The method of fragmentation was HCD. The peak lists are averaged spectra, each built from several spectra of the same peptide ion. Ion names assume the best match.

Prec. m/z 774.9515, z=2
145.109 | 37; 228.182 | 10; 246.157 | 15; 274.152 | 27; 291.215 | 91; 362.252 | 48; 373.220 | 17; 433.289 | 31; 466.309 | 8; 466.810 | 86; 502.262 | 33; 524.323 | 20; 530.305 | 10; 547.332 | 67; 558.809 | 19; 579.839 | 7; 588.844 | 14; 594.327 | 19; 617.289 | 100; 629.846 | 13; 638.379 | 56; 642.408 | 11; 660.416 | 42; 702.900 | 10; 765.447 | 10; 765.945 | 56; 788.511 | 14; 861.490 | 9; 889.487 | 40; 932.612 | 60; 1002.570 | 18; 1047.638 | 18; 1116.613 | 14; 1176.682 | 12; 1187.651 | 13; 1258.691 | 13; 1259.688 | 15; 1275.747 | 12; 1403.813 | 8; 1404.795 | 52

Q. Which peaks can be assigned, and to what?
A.
| m/z | ion |
|---|---|
| 145.11 | cleaved tag |
| 246.16 | a1 |
| 274.15 | b1 |
| 291.22 | y1 |
| 362.25 | y2 |
| 373.22 | b2 |
| 433.29 | y3 |
| 466.81 | y6(2+) |
| 502.26 | b3 |
| 524.32 | y7(2+) |
| 530.31 | y4-NH3 |
| 547.33 | y4 |
| 558.81 | b7(2+) |
| 579.84 | y8-H2O(2+) |
| 588.84 | y8(2+) |
| 594.33 | b8(2+) |
| 617.29 | b4 |
| 629.85 | b9(2+) |
| 638.38 | y9(2+) |
| 660.42 | y5 |
| 765.95 | precursor-H2O(2+) |
| 861.49 | a5 |
| 889.49 | b5 |
| 932.61 | y6 |
| 1002.57 | b6 |
| 1047.64 | y7 |
| 1116.61 | b7 |
| 1176.68 | y8 |
| 1187.65 | b8 |
| 1258.69 | b9 |
| 1259.69 | b9 13C |
| 1275.75 | y9 |

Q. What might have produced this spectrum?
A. (itraq4)-EVEDK(itraq4)INAAK(itraq4)
How sure: almost certain, 99%

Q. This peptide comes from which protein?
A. Phosphoglycerate kinase (PGK, P27362), residues 102 to 111.

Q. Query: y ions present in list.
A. y1, y2, y3, y4, y5, y6, y7, y8 and y9.

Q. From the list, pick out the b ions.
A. b1, b2, b3, b4, b5, b6, b7, b8 and b9.